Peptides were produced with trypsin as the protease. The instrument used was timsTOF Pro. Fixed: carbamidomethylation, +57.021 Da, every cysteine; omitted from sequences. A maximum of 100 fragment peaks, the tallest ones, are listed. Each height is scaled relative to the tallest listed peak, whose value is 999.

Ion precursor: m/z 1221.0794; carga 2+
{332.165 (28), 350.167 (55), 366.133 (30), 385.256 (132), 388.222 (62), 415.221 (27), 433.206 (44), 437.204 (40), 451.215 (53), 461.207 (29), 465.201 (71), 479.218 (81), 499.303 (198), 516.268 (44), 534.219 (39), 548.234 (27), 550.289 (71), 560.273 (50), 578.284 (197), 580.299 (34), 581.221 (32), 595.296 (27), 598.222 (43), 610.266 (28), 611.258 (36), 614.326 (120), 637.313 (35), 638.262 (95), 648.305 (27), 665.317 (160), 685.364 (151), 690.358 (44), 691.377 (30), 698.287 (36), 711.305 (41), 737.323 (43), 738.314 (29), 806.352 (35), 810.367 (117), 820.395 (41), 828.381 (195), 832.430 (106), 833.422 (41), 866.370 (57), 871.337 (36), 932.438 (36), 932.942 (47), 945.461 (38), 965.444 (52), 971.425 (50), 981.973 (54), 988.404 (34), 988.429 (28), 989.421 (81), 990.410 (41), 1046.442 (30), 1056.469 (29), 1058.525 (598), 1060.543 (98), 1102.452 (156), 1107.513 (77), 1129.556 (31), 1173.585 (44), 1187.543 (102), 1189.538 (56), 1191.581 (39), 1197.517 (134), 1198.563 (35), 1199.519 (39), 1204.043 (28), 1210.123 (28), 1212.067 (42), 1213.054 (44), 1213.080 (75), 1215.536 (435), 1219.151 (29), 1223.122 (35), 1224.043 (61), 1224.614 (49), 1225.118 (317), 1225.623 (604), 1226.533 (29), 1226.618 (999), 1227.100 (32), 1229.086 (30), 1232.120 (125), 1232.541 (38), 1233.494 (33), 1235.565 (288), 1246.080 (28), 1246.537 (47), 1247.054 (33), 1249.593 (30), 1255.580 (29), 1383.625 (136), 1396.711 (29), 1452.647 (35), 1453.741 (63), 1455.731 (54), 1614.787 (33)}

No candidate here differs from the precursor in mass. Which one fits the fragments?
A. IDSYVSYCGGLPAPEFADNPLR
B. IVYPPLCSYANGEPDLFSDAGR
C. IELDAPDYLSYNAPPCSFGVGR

A. b and y ions that find a matching peak: 20 for A, 0 for B and 0 for C.

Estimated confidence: almost certain, 99%
Peaks accounted for:
- 366.133: internal-DSY
- 385.256: y3
- 437.204: internal-SYVS
- 461.207: b4-H2O
- 465.201: internal-DSYV
- 479.218: b4
- 499.303: y4
- 550.289: a5
- 560.273: b5-H2O
- 578.284: b5
- 614.326: y5
- 665.317: b6
- 685.364: y6
- 690.358: y13-NH3++
- 810.367: b7-H2O
- 828.381: b7
- 832.430: y7
- 932.438: y17++
- 932.942: y17++ M+1
- 981.973: y18++
- 988.404: b8
- 1058.525: y9
- 1102.452: b10
- 1129.556: y10
- 1187.543: a11
- 1197.517: b11-H2O
- 1212.067: parent-H2O++
- 1215.536: b11
- 1226.618: y11
- 1383.625: b13
- 1396.711: y13
- 1453.741: y14